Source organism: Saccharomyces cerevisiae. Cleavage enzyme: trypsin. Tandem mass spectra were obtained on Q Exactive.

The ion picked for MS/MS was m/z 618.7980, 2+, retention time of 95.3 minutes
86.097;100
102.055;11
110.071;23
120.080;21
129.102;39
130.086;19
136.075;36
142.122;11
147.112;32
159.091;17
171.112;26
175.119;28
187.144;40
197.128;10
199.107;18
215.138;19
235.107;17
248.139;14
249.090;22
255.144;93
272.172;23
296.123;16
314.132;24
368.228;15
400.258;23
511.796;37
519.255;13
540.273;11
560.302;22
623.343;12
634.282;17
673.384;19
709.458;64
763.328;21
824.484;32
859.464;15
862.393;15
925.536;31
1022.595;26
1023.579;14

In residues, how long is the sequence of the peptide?
Number of residues: 10.

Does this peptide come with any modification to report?
Yes, as follows: oxidation on M1.

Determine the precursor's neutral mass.
The value is 1235.581 Da, the product of (m/z − 1.00728) and 2.

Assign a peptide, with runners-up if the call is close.
M[Oxidation]TEWIGNLEK
How sure: 0.99
Alternatives: -

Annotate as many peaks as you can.
86.097: L/I immonium, 102.055: E immonium, 129.102: y1-H2O, 130.086: y1-NH3, 147.112: y1, 159.091: W immonium, 249.090: b2, 314.132: b3-CH4SO, 560.302: y5, 673.384: y6, 859.464: y7

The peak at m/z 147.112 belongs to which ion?
That peak, m/z 147.112, is y1: the last residue (K), charge 1+.

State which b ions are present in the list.
b2.

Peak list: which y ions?
y1, y5, y6 and y7.